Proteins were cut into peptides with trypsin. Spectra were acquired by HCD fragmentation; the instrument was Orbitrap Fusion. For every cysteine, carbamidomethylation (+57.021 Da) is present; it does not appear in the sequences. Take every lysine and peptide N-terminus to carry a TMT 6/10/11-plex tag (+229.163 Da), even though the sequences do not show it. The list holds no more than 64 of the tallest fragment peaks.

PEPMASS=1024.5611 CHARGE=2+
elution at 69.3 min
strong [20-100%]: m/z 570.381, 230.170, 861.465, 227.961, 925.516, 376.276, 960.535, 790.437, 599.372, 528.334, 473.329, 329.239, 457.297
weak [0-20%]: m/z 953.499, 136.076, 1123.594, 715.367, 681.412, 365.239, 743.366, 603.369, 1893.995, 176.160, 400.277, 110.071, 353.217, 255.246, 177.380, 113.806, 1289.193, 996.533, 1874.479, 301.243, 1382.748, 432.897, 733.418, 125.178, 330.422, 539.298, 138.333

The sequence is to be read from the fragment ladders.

The neutral mass is 2047.108 Da for the 2+ precursor at m/z 1024.5611.

y series, read from the C-terminus, beginning at water plus a proton (19.018):
y1 376.276: +357.258 = K(+229.16)
y2 473.329: +97.053 = P
y3 570.381: +97.052 = P
y 925.516: +355.135 = a gap, not read here
Gap from the last y ion to MH+: 1122.60 = a gap, not read here

b ions, from the N-terminus, starting at a proton (1.007):
b1 329.239: +328.232 = V with the terminal +229.16
b2 400.277: +71.038 = A
b3 457.297: +57.020 = G
b4 528.334: +71.037 = A
b5 599.372: +71.038 = A
b7 861.465: +262.093 = a gap that could be D + F, or M + M
b8 960.535: +99.070 = V
b9 1123.594: +163.059 = Y

These steps get as far as VAGAA[262.093]VY[355.135]PPK, leaving the gaps open.

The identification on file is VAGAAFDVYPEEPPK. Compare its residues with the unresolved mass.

262.093: FD, 262.095 by calculation
355.135: PEE, 355.138 by calculation
Peptide mass: 2047.103 Da (calculated).

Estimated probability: 99%
Annotated peaks:
  136.076 imm(Y)
  230.170 intact tag
  301.243 a1
  329.239 b1
  376.276 y1
  400.277 b2
  457.297 b3
  473.329 y2
  528.334 b4
  570.381 y3
  599.372 b5
  681.412 y4-H2O
  861.465 b7
  925.516 y6
  960.535 b8
  1123.594 b9